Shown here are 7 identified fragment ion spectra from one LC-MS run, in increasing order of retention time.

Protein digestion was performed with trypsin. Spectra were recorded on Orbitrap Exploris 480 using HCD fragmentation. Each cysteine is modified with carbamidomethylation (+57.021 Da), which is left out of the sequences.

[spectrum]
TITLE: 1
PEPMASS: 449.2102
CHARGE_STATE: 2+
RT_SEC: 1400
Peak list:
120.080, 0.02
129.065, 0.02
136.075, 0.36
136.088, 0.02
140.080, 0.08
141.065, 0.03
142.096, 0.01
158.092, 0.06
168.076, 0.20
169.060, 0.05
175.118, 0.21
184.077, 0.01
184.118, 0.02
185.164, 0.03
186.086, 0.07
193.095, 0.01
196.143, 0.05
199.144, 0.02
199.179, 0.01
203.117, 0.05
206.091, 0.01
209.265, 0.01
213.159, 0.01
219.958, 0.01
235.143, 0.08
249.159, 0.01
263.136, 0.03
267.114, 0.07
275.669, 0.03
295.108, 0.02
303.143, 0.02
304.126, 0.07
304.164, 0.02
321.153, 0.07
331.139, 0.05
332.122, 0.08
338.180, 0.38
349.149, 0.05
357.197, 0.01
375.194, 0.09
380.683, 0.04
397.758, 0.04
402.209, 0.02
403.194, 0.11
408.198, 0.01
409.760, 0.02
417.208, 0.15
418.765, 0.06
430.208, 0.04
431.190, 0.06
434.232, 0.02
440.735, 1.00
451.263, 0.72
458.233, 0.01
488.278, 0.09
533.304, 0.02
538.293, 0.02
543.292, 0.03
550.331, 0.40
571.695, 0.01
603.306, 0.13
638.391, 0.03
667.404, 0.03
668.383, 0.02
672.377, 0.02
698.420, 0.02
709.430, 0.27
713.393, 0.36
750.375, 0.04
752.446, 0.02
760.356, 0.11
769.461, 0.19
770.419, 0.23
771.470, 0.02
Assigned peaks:
- 120.08: imm. F
- 158.09: y1-NH3
- 175.12: y1
- 267.11: a2
- 295.11: b2
- 304.16: y2
- 375.19: y3
- 417.21: precursor-CH4SO^2+
- 488.28: y4
- 603.31: y5
- 750.38: y6
First choice: M[Oxidation]FDIAER, probable, 90%
Chemical formula: C38H60N10O13S
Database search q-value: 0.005

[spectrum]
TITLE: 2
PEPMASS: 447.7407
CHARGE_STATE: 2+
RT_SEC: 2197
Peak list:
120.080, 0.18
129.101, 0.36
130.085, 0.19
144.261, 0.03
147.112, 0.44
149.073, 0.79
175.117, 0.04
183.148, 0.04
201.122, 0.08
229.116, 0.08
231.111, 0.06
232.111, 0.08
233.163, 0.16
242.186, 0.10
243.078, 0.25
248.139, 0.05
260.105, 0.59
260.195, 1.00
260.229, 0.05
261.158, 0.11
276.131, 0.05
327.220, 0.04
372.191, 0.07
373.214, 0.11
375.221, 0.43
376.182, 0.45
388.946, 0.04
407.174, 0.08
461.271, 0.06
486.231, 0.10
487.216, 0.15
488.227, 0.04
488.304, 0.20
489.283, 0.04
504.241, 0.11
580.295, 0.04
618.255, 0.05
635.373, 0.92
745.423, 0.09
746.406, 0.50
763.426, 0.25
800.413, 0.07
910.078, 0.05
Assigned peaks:
- 120.08: imm. F
- 129.10: y1-H2O
- 130.09: y1-NH3
- 147.11: y1
- 201.12: internal ID-CO
- 229.12: internal ID
- 232.11: a2
- 233.16: internal FI-CO
- 242.19: y2-H2O
- 243.08: b2-NH3
- 248.14: internal QF-CO
- 260.11: b2
- 260.20: y2
- 261.16: internal FI
- 276.13: internal QF
- 373.21: y6-H2O^2+
- 375.22: y3
- 376.18: internal FID
- 407.17: b3
- 488.30: y4
- 504.24: internal QFID
- 618.26: b5-NH3
- 635.37: y5
- 745.42: y6-H2O
- 746.41: y6-NH3
- 763.43: y6
First choice: MQFIDLK, secure, 99%
Chemical formula: C41H67N9O11S
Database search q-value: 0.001

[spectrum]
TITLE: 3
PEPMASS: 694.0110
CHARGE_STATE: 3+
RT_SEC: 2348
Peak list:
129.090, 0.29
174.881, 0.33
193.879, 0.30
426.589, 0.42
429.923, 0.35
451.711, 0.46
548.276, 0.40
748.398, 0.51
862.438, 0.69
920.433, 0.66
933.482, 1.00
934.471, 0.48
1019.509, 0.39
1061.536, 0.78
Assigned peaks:
- 451.71: b8-H2O^2+
- 548.28: y4
- 748.40: y6
- 862.44: y7
- 920.43: b8
- 933.48: y8
- 1019.51: b9
- 1061.54: y9
First choice: MTRPGEFTVQANSIEMLR, probable, 90%
Chemical formula: C88H146N26O28S2
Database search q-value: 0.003

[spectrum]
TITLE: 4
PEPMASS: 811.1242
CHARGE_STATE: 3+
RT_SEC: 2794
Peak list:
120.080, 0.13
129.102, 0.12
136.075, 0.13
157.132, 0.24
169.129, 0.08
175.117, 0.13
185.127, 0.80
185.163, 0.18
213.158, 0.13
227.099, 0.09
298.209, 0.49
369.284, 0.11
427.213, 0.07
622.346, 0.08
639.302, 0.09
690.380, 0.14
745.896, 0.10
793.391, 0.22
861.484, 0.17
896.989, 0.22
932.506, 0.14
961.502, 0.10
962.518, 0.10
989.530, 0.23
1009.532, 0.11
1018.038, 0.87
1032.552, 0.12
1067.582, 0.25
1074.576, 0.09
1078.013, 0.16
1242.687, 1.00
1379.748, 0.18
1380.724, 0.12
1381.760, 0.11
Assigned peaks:
- 120.08: imm. F
- 157.13: a2
- 175.12: y1
- 185.13: b2
- 185.16: internal LV-CO
- 213.16: internal LV
- 298.21: b3
- 622.35: b7-NH3
- 690.38: y13^2+
- 896.99: y17^2+
- 932.51: y18^2+
- 989.53: y19^2+
- 1009.53: y20-NH3^2+
- 1018.04: y20^2+
- 1032.55: y10
- 1067.58: y21^2+
- 1242.69: y12
- 1379.75: y13
First choice: LALVGNAAQTLHPIAGQGFNLGLR, probable, 90%
Chemical formula: C109H179N33O30
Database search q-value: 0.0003

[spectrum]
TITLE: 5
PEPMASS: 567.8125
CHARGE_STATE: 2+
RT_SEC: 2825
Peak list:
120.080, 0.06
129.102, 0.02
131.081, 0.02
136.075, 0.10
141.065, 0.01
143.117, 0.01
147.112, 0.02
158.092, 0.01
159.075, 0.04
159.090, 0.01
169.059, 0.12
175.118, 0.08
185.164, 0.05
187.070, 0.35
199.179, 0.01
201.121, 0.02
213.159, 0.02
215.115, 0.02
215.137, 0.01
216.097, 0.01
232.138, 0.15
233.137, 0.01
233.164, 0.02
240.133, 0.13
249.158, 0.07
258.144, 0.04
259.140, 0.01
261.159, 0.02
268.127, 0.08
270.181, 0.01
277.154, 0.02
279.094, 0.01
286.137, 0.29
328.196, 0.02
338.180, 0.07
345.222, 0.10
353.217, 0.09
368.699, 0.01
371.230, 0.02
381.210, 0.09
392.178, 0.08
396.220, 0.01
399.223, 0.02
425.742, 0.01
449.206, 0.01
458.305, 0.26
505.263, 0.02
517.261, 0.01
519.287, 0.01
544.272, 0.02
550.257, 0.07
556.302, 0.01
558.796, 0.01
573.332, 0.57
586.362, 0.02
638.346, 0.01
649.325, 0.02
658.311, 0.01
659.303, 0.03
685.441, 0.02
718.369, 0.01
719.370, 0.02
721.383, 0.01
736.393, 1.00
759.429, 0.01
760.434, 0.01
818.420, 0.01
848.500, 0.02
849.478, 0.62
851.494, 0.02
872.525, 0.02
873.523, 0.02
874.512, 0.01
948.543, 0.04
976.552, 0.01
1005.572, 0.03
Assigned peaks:
- 136.08: imm. Y
- 158.09: y1-NH3
- 159.08: a2
- 169.06: b2-H2O
- 175.12: y1
- 185.16: internal VL-CO
- 187.07: b2
- 213.16: internal VL
- 215.12: y2-NH3
- 232.14: y2
- 249.16: internal LY-CO
- 258.14: a3
- 268.13: b3-H2O
- 270.18: internal GVL
- 277.15: internal LY
- 279.09: internal YD
- 286.14: b3
- 328.20: y3-NH3
- 345.22: y3
- 368.70: y6^2+
- 381.21: b4-H2O
- 392.18: internal LYD
- 399.22: b4
- 458.31: y4
- 505.26: internal LYDL
- 544.27: b5-H2O
- 556.30: y5-NH3
- 573.33: y5
- 659.30: b6-H2O
- 719.37: y6-NH3
- 736.39: y6
- 849.48: y7
- 948.54: y8
- 1005.57: y9
First choice: EGVLYDLLGR, secure, 99%
Chemical formula: C51H83N13O16
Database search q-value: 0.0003

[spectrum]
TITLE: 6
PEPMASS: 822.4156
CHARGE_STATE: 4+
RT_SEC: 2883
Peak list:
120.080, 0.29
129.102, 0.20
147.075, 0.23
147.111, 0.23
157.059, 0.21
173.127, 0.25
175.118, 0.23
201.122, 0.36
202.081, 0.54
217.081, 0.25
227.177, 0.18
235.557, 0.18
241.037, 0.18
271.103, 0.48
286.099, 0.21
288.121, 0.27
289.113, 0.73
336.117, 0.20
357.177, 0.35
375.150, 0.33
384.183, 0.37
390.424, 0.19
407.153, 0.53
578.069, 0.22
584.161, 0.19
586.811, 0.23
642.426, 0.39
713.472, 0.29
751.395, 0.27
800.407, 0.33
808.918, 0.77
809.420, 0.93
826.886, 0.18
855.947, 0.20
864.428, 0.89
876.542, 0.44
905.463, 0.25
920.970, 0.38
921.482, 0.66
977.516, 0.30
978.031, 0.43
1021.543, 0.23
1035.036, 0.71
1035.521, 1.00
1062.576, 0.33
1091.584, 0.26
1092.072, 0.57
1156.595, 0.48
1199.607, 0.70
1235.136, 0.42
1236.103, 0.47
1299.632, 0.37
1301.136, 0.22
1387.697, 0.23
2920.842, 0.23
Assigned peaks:
- 120.08: imm. F
- 129.10: y1-H2O
- 147.11: y1
- 202.08: b2
- 271.10: b3-H2O
- 289.11: b3
- 357.18: internal LNE
- 375.15: internal SSEA
- 384.18: b4-H2O
- 864.43: y14^2+
- 920.97: y15^2+
- 977.52: y16^2+
- 1035.04: y17^2+
- 1091.58: y18^2+
- 1199.61: y20^2+
- 1235.14: y21^2+
- 1299.63: y22^2+
First choice: SNSLLSSEASELDLLNERPFTQTDHEILK, probable, 90%
Chemical formula: C141H228N38O52
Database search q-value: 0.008

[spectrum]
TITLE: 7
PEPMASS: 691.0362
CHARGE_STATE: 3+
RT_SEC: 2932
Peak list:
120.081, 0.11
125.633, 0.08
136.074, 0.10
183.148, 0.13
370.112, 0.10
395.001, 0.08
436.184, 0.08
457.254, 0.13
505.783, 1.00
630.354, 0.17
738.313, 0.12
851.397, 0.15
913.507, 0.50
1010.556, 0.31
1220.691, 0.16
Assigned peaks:
- 136.07: imm. Y
- 457.25: y8^2+
- 505.78: y9^2+
- 630.35: y5
- 738.31: b7
- 851.40: b8
- 913.51: y8
- 1010.56: y9
- 1220.69: y11
First choice: IADSMGYIPLPPSVVEQVR, probable, 90%
Chemical formula: C93H151N23O28S
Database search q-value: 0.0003